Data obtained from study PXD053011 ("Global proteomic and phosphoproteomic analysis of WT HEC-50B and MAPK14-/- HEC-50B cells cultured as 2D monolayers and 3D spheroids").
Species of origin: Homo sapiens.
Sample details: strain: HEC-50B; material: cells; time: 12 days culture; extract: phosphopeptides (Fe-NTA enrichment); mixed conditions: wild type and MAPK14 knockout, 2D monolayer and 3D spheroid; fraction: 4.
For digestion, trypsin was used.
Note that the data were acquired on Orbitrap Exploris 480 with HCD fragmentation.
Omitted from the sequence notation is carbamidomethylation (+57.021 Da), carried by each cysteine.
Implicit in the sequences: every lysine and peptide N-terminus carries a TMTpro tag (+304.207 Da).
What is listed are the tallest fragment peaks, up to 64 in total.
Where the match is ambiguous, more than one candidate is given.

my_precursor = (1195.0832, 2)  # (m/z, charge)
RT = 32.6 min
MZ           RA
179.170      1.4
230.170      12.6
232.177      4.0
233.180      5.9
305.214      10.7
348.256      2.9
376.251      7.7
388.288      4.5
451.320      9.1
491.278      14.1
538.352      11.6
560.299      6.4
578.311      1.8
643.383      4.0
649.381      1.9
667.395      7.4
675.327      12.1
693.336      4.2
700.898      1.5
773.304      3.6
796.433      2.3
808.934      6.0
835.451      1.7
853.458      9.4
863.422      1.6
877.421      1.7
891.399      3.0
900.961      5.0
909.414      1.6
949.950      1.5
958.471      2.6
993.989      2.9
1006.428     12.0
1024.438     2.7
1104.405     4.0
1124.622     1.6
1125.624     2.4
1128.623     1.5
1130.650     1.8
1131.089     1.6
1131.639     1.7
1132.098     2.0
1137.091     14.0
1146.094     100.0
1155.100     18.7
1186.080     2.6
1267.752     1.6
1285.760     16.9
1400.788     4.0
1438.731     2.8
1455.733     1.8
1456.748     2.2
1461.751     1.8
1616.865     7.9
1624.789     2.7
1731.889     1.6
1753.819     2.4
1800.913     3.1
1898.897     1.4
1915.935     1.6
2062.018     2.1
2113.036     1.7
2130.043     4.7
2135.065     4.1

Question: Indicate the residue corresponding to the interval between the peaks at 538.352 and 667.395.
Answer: With a residue mass of 129.043, glutamate (E) matches the gap of 129.043.

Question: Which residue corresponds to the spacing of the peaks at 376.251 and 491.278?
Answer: gap=115.027; residue=aspartate (D); residue mass=115.027

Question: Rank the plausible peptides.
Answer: ADS(+79.97)DSEDKGEESK (secure, 99%)

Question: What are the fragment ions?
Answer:
1146.094 → precursor-H3PO4²⁺
1285.760 → y6
491.278 → b2
675.327 → b4-H3PO4
1006.428 → b7-H3PO4
538.352 → y2
305.214 → cleaved tag
853.458 → y5
451.320 → y1
1616.865 → y9
376.251 → b1
667.395 → y3
560.299 → b3-H3PO4
808.934 → y9²⁺
900.961 → y11-H3PO4²⁺
1400.788 → y7
1104.405 → b7
643.383 → y6²⁺
773.304 → b4
1800.913 → y11-H3PO4
891.399 → b6-H3PO4
348.256 → a1
1438.731 → b8-H3PO4
1624.789 → b10-H3PO4
1186.080 → precursor-H2O²⁺
958.471 → y12-H3PO4²⁺
796.433 → y4
649.381 → y3-H2O
835.451 → y5-H2O
877.421 → b11-H3PO4²⁺
1915.935 → y12-H3PO4
1267.752 → y6-H2O
1731.889 → y10
700.898 → y7²⁺
949.950 → y11²⁺
1898.897 → y11

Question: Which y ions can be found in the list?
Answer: y1, y2, y3, y4, y5, y6, y7, y9, y10 and y11.

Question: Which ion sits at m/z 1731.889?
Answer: m/z 1731.889, ion y10, the last 10 residues (DSEDKGEESK), charge 1+.

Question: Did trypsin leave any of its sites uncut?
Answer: 1, on the C-terminal side of K8.